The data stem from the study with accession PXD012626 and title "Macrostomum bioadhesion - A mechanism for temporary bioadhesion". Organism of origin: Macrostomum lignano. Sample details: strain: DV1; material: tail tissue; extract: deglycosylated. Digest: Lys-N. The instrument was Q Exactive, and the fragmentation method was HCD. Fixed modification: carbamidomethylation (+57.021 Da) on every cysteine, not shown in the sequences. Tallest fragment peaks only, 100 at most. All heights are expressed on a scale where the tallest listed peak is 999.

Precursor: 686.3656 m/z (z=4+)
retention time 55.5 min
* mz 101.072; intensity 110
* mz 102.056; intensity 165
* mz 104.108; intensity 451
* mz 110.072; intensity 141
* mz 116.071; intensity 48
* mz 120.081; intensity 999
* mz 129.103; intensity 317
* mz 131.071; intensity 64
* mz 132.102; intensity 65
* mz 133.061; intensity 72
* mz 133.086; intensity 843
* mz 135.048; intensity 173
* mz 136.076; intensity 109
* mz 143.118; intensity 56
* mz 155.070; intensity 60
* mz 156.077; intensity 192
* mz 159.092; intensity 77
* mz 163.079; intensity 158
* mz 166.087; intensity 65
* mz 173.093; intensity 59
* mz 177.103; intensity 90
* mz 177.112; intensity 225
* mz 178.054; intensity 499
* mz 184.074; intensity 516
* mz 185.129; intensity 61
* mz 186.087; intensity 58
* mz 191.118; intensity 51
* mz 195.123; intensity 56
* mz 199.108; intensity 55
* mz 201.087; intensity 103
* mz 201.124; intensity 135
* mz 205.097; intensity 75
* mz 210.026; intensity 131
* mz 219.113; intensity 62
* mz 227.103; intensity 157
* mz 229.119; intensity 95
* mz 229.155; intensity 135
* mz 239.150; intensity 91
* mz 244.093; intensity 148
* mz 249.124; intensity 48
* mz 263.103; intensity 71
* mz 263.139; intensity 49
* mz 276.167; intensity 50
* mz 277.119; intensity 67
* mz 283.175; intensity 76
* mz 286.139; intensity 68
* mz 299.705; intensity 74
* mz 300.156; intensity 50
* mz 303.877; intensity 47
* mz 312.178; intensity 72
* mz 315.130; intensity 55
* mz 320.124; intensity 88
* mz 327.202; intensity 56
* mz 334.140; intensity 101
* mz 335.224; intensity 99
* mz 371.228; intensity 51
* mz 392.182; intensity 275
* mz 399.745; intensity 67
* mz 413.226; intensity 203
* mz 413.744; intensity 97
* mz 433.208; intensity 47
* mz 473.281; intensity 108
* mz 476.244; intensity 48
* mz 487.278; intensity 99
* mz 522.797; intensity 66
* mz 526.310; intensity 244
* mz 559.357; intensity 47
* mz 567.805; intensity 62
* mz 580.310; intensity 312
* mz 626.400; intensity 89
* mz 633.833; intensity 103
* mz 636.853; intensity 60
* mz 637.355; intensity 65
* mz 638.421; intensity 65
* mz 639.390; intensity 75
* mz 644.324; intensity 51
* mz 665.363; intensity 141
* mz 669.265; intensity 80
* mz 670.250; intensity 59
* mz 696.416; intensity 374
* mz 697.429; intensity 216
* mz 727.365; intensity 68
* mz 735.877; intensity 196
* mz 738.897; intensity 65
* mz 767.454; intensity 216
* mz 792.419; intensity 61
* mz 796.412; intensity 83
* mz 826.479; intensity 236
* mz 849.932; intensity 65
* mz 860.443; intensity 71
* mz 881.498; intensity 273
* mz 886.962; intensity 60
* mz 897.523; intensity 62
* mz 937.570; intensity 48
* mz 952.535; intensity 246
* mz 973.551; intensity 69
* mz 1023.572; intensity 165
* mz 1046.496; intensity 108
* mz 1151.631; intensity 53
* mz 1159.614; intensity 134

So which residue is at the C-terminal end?
Histidine, written H.

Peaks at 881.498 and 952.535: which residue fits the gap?
Taking the difference yields 71.037, in agreement with alanine (A), residue mass 71.037.

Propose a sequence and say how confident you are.
KRDLLAEFADLGFDQAANAGLITRH (99%)

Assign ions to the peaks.
mz,ion
156.077,y(1)
312.178,y(2)
413.226,y(3)
526.310,y(4)
639.390,y(5)
696.416,y(6)
767.454,y(7)
881.498,y(8)
952.535,y(9)
1023.572,y(10)
1151.631,y(11)
633.833,y(12)++
735.877,y(14)++
792.419,y(15)++
849.932,y(16)++
626.400,b(5)
826.479,b(7)
413.744,b(7)++
276.167,b(7)+++
973.551,b(8)
487.278,b(8)++
522.797,b(9)++
1159.614,b(10)
580.310,b(10)++
636.853,b(11)++
665.363,b(12)++
738.897,b(13)++
796.412,b(14)++
860.443,b(15)++
567.805,y(11)-NH3++
727.365,y(14)-NH3++
886.962,b(16)-H2O++
173.093,AE-CO internal
177.103,GF-CO internal
185.129,LA internal
186.087,AN internal
191.118,FA-CO internal
201.087,AE internal
201.124,DL-CO internal
205.097,GF internal
219.113,FA internal
229.119,DL internal
244.093,DQ internal
249.124,EF-CO internal
263.103,FD internal
277.119,EF internal
286.139,DLG internal
300.156,ADL internal
315.130,DQA internal
320.124,GFD internal
334.140,FAD internal
433.208,DLGF internal
101.072,imm. Q
102.056,imm. E
110.072,imm. H
120.081,imm. F
637.355,b(11)++ M+1